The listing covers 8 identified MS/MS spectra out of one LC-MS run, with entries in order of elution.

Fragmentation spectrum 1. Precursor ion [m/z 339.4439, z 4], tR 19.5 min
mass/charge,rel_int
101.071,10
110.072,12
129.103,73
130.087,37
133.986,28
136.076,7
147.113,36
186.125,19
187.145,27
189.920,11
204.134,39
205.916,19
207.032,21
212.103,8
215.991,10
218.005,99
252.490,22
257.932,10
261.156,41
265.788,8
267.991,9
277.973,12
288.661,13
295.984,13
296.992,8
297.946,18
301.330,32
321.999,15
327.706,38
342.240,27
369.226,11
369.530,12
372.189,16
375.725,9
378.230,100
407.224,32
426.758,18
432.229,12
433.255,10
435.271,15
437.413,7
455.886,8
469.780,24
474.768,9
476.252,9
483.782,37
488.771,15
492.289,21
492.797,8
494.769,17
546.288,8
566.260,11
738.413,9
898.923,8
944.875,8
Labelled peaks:
| m/z | ion |
|---|---|
| 101.071 | imm Q |
| 129.103 | y1-H2O |
| 130.087 | y1-NH3 |
| 147.113 | y1 |
| 186.125 | b3^2 |
| 187.145 | a2 |
| 204.134 | y2 |
| 252.490 | b6^3 |
| 261.156 | y3 |
| 369.226 | b6-H2O^2 |
| 372.189 | y4-NH3 |
| 378.230 | b6^2 |
| 426.758 | b7^2 |
| 474.768 | b8-H2O^2 |
| 483.782 | b8^2 |
Best hit: TIRIRDPNQGGK (prob. 0.99)
Modified residues: none; Bonds covered: 7 of 11

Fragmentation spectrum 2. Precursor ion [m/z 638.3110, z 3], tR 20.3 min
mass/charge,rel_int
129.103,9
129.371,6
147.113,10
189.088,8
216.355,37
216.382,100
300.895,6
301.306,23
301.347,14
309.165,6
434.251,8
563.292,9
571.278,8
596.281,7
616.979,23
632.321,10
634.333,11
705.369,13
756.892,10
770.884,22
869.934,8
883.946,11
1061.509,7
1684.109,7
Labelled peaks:
| m/z | ion |
|---|---|
| 129.103 | y1-H2O |
| 147.113 | y1 |
| 189.088 | b2 |
| 434.251 | y3 |
| 563.292 | y4 |
| 616.979 | parent-CH4SO^3 |
| 632.321 | parent-H2O^3 |
| 634.333 | y5 |
| 705.369 | y6 |
| 1061.509 | b10 |
Best hit: STIQRSTETGM[+15.9949]AAEMRK (prob. 0.90)
Modified residues: oxidation on M11; Bonds covered: 7 of 16; Source protein: Regulating synaptic membrane exocytosis protein 1 (Rims1, Q99NE5); Position in protein: 1235-1251

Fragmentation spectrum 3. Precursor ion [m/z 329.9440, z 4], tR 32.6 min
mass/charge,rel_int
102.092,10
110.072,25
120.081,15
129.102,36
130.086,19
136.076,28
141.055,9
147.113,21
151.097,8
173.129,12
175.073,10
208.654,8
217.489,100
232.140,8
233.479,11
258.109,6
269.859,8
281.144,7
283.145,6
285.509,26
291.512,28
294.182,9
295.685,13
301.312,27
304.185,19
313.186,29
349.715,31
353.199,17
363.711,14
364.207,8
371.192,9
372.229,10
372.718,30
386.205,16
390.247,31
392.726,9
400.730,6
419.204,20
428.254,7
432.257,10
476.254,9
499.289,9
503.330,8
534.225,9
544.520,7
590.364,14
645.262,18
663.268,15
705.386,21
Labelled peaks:
| m/z | ion |
|---|---|
| 120.081 | b2-H2O^2 |
| 129.102 | y1-H2O |
| 130.086 | y1-NH3 |
| 147.113 | y1 |
| 295.685 | y5^2 |
| 353.199 | y6^2 |
| 364.207 | b6^2 |
| 371.192 | int. QEL |
| 386.205 | b3 |
| 390.247 | y3 |
| 499.289 | b4 |
| 503.330 | y4 |
| 590.364 | y5 |
| 705.386 | y6 |
Best hit: KQELIDSISRK (prob. 0.99)
Modified residues: none; Bonds covered: 7 of 10; Source protein: Protein Shroom2 (Shroom2, A2ALU4); Position in protein: 1302-1312

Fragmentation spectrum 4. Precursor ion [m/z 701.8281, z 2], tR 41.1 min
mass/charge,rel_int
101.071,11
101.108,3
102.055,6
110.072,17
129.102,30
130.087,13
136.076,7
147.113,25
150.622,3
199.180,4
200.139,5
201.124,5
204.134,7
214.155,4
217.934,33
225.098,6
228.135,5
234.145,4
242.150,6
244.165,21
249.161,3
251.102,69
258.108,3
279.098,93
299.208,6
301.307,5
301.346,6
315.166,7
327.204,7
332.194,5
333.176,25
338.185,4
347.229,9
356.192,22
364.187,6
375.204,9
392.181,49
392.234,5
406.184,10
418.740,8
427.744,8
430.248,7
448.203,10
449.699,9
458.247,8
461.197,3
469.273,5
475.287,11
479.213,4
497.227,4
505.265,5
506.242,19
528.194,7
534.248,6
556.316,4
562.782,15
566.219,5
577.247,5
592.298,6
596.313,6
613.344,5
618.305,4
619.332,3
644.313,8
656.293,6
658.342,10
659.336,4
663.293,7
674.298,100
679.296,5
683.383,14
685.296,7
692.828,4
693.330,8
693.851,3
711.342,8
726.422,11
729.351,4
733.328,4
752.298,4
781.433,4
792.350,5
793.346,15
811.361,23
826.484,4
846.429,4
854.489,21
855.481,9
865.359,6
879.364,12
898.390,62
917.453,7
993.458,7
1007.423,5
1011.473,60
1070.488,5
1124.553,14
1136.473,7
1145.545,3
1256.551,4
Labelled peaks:
| m/z | ion |
|---|---|
| 101.108 | imm K |
| 102.055 | imm E |
| 110.072 | imm H |
| 129.102 | y1-H2O |
| 130.087 | y1-NH3 |
| 136.076 | imm Y |
| 147.113 | y1 |
| 201.124 | int. LS |
| 225.098 | int. SH |
| 251.102 | a2 |
| 279.098 | b2 |
| 315.166 | y3-H2O |
| 333.176 | y3 |
| 364.187 | a3 |
| 392.181 | b3 |
| 406.184 | y7^2 |
| 448.203 | y4 |
| 449.699 | y8^2 |
| 505.265 | b4 |
| 506.242 | y9^2 |
| 528.194 | int. PEDGE |
| 562.782 | y10^2 |
| 577.247 | y5 |
| 592.298 | b5 |
| 644.313 | y11^2 |
| 656.293 | y6-H2O |
| 674.298 | y6 |
| 692.828 | parent-H2O^2 |
| 711.342 | b6-H2O |
| 729.351 | b6 |
| 793.346 | y7-H2O |
| 811.361 | y7 |
| 898.390 | y8 |
| 993.458 | y9-H2O |
| 1011.473 | y9 |
| 1070.488 | b9 |
| 1124.553 | y10 |
| 1256.551 | b11 |
Best hit: DYILSHPEDGEK (prob. 0.99)
Modified residues: none; Bonds covered: 10 of 11; Source protein: Dedicator of cytokinesis protein 4 (Dock4, P59764); Position in protein: 1537-1548
Probable co-eluting peptide: QLRSGALQIEQSEESDQGK (3+, m/z 701.68): y2 204.134, b2 242.150, y3 332.194, y5 534.248, b6 613.344, y6 663.293, b7 726.422, b8 854.489, y8 879.364, y9 1007.423, y10 1136.473

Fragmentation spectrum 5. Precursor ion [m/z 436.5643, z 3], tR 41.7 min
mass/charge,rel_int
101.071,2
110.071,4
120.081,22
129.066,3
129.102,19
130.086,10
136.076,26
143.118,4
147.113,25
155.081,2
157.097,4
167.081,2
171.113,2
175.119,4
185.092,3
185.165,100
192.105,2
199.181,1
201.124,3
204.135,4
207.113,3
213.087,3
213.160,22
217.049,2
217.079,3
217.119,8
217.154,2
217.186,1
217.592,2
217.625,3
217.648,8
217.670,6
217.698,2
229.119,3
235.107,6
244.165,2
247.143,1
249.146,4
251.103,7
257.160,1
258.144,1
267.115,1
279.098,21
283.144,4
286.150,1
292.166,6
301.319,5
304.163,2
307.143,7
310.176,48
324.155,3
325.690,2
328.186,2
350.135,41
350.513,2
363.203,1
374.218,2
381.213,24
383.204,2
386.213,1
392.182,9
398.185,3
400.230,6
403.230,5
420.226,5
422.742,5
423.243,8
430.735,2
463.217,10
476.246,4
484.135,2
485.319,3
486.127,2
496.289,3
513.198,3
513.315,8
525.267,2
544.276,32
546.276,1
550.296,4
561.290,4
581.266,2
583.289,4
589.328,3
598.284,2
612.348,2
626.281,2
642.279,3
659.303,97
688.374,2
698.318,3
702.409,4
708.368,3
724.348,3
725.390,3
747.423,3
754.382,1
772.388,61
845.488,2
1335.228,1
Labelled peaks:
| m/z | ion |
|---|---|
| 129.102 | y1-H2O |
| 130.086 | y1-NH3 |
| 136.076 | imm Y |
| 147.113 | y1 |
| 192.105 | b3-NH3^2 |
| 204.135 | y2 |
| 257.160 | b4^2 |
| 307.143 | y3 |
| 363.203 | b6^2 |
| 383.204 | b3-NH3 |
| 398.185 | y7^2 |
| 400.230 | b3 |
| 420.226 | y4 |
| 485.319 | a4 |
| 496.289 | b4-NH3 |
| 513.315 | b4 |
| 583.289 | y5 |
| 698.318 | y6 |
| 708.368 | b6-NH3 |
| 725.390 | b6 |
Best hit: KRDIPDYLCGK (prob. 0.99)
Modified residues: none; Bonds covered: 8 of 10; Source protein: E3 ubiquitin-protein ligase CHIP (Stub1, Q9WUD1); Position in protein: 225-235
Probable co-eluting peptide: VLDYAYK (2+, m/z 436.23): b2 213.160, y2 310.176, b3 328.186, y3 381.213, y4 544.276, y5 659.303, y6 772.388

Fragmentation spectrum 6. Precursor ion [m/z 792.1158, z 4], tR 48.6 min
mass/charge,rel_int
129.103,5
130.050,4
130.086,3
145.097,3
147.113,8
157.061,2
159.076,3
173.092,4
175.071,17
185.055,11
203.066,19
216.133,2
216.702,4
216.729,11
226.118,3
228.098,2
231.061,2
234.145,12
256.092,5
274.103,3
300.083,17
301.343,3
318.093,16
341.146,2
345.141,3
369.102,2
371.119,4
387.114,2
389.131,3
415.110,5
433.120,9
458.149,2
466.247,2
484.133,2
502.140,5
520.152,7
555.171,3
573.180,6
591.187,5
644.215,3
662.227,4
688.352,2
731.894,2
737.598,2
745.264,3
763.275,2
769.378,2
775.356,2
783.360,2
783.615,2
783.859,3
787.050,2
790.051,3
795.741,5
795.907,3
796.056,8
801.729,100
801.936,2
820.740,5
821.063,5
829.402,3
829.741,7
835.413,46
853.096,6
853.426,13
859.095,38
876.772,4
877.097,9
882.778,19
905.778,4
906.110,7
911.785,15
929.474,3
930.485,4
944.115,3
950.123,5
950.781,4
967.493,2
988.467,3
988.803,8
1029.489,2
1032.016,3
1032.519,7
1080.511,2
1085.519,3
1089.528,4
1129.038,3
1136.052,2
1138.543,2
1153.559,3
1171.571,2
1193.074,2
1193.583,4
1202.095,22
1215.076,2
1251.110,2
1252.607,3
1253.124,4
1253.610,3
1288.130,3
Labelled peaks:
| m/z | ion |
|---|---|
| 129.103 | y1-H2O |
| 130.086 | y1-NH3 |
| 145.097 | int. AT-CO |
| 147.113 | y1 |
| 159.076 | int. SA |
| 173.092 | int. AT |
| 175.071 | a2 |
| 185.055 | b2-H2O |
| 203.066 | b2 |
| 216.133 | y2-H2O |
| 226.118 | int. PQ |
| 231.061 | int. DD |
| 234.145 | y2 |
| 256.092 | int. DSA-H2O |
| 274.103 | int. DSA |
| 300.083 | b3-H2O |
| 318.093 | b3 |
| 341.146 | int. PQD |
| 345.141 | int. DSAA |
| 389.131 | int. DDSA |
| 415.110 | b4-H2O |
| 433.120 | b4 |
| 502.140 | b5-H2O |
| 520.152 | b5 |
| 573.180 | b6-H2O |
| 591.187 | b6 |
| 644.215 | b7-H2O |
| 662.227 | b7 |
| 688.352 | y19^3 |
| 745.264 | b8-H2O |
| 763.275 | b8 |
| 769.378 | y21^3 |
| 795.907 | y15^2 |
| 801.729 | y22^3 |
| 835.413 | y23^3 |
| 859.095 | y24^3 |
| 882.778 | y25^3 |
| 911.785 | y26^3 |
| 950.123 | y27^3 |
| 967.493 | y18^2 |
| 988.467 | y28^3 |
| 988.803 | y28^3 iso1 |
| 1032.016 | y19^2 |
| 1032.519 | y19^2 iso1 |
| 1089.528 | y20^2 |
| 1153.559 | y21^2 |
| 1193.074 | y22-H2O^2 |
| 1193.583 | y22-NH3^2 |
| 1202.095 | y22^2 |
| 1252.607 | y23^2 |
| 1288.130 | y24^2 |
Best hit: DSDDSAATPQDETIEERGRNEGLSSGTLSK (prob. 0.90)
Modified residues: none; Bonds covered: 14 of 29; Source protein: Triple functional domain protein (Trio, Q0KL02); Position in protein: 1817-1846

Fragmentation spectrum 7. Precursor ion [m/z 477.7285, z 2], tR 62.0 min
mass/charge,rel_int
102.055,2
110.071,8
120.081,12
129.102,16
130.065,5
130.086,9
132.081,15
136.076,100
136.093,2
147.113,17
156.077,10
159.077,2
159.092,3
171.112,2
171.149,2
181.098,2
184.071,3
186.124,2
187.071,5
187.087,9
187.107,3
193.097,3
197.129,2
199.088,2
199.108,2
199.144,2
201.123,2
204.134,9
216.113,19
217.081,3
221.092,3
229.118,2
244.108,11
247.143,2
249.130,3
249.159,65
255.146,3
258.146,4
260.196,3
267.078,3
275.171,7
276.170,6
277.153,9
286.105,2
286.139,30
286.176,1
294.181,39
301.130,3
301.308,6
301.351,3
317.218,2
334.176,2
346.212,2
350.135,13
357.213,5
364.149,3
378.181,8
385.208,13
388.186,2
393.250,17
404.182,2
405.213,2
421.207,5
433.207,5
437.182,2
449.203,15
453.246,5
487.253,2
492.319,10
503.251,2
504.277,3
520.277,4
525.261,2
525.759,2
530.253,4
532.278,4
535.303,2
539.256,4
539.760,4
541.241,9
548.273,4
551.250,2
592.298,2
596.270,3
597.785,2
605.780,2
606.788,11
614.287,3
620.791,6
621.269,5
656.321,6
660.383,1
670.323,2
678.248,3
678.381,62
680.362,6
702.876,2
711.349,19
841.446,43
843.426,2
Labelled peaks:
| m/z | ion |
|---|---|
| 129.102 | y1-H2O |
| 130.086 | y1-NH3 |
| 136.076 | imm Y |
| 147.113 | y1 |
| 159.092 | imm W |
| 186.124 | y2-H2O |
| 187.107 | y2-NH3 |
| 204.134 | y2 |
| 216.113 | a2 |
| 244.108 | b2 |
| 258.146 | y3-NH3 |
| 275.171 | y3 |
| 301.130 | b3 |
| 378.181 | y4 |
| 437.182 | int. GLYC |
| 541.241 | y5 |
| 711.349 | y7 |
Best hit: GWGLYCAGK (prob. 0.99)
Modified residues: none; Bonds covered: 7 of 8; Source protein: Sepiapterin reductase (Spr, Q64105); Position in protein: 167-175
Probable co-eluting peptide: IYGEVVFK (2+, m/z 477.77): b2 277.153, y2 294.181, b3 334.176, y3 393.250, y4 492.319, y6 678.381, y7 841.446

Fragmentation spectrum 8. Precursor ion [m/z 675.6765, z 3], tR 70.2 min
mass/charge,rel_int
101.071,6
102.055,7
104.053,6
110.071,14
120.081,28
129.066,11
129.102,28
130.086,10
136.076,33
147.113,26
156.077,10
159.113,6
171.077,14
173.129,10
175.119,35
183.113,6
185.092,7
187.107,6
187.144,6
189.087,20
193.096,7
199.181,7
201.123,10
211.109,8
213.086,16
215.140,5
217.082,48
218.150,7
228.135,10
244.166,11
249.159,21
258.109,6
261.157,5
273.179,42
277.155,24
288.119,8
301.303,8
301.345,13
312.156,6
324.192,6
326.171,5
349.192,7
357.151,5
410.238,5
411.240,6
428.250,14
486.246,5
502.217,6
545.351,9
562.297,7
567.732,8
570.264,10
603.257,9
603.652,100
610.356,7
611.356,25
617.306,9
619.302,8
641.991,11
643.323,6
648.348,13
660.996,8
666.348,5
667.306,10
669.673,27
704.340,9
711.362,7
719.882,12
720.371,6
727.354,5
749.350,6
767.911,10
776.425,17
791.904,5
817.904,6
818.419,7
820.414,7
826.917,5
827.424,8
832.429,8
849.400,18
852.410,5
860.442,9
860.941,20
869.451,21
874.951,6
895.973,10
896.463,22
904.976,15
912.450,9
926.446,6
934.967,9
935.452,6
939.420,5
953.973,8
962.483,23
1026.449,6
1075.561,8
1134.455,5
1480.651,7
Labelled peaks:
| m/z | ion |
|---|---|
| 102.055 | imm E |
| 136.076 | imm Y |
| 175.119 | y1 |
| 189.087 | a2 |
| 217.082 | b2 |
| 258.109 | int. AGE |
| 273.179 | y4^2 |
| 288.119 | b3 |
| 545.351 | y4 |
| 603.652 | y15^3 |
| 641.991 | y16^3 |
| 669.673 | parent-H2O^3 |
| 711.362 | y11-NH3^2 |
| 719.882 | y11^2 |
| 767.911 | y12-NH3^2 |
| 776.425 | y12^2 |
| 832.429 | y13-NH3^2 |
| 860.442 | y14-H2O^2 |
| 860.941 | y14-NH3^2 |
| 869.451 | y14^2 |
| 895.973 | y15-H2O^2 |
| 896.463 | y15-NH3^2 |
| 904.976 | y15^2 |
| 912.450 | b9-NH3 |
| 953.973 | y16-NH3^2 |
| 962.483 | y16^2 |
Best hit: TDAGELVSRSYWDTLRR (prob. 0.90)
Modified residues: none; Bonds covered: 7 of 16; Source protein: Calcium uptake protein 3, mitochondrial (Micu3, Q9CTY5); Position in protein: 293-309

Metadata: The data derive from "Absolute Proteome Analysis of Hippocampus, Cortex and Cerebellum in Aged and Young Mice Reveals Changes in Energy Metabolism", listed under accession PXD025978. Species: Mus musculus. Conditions of this sample: strain: C57BL/10J; extract: SDS lysate, MED FASP LysC and trypsin digest. enzyme=trypsin. Instrument: Q Exactive HF; fragmentation: HCD.